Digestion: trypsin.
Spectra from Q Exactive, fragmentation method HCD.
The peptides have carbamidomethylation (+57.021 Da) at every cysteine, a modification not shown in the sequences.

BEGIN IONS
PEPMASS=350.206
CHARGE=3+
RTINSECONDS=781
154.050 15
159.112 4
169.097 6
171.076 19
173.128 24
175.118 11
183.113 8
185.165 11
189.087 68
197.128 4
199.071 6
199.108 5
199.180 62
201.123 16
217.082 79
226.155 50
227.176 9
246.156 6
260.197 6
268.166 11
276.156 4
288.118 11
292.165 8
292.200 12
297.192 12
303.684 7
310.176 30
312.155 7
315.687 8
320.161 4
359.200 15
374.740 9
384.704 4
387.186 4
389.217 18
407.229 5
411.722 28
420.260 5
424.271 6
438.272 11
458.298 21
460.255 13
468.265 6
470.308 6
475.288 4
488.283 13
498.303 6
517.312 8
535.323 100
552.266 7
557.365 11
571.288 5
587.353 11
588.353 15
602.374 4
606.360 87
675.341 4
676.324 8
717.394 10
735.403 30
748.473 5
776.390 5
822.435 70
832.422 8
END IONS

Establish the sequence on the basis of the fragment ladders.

The 3+ precursor at m/z 350.206 corresponds to a neutral mass of 1047.596 Da.

With water plus a proton (19.018) as the starting point, the y ladder from the C-terminus reads:
y2 310.176: +291.158 = tentatively K + Y, order unknown
y3 438.272: +128.096 = K
y4 535.323: +97.051 = P
y5 606.360: +71.037 = A
y6 735.403: +129.043 = E
y7 822.435: +87.032 = S
What is left from the last y ion to MH+: 226.17 = tentatively L/I + L/I

Reading, N- to C-terminus: [226.17 Da]SEAPK[291.158 Da] (unresolved stretches are given as masses).

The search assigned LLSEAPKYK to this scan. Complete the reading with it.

226.17 = LL (calculated 226.168)
291.158 = YK (calculated 291.158)
Calculated mass 1047.596 Da; observed 1047.596 Da.

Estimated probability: 99%
Fragment matches: {"169.097": "internal AP", "173.128": "internal LS-CO", "183.113": "internal LS-H2O", "189.087": "internal SE-CO", "199.071": "internal SE-H2O", "199.180": "a2", "201.123": "internal LS", "217.082": "internal SE", "226.155": "internal PK", "227.176": "b2", "268.166": "y4++", "288.118": "internal SEA", "292.165": "y2-H2O", "297.192": "internal APK", "303.684": "y5++", "310.176": "y2", "359.200": "y6-H2O++", "389.217": "internal PKY", "411.722": "y7++", "420.260": "y3-H2O", "438.272": "y3", "460.255": "internal APKY", "468.265": "y8++", "517.312": "y4-H2O", "535.323": "y4", "606.360": "y5", "717.394": "y6-H2O", "735.403": "y6", "822.435": "y7"}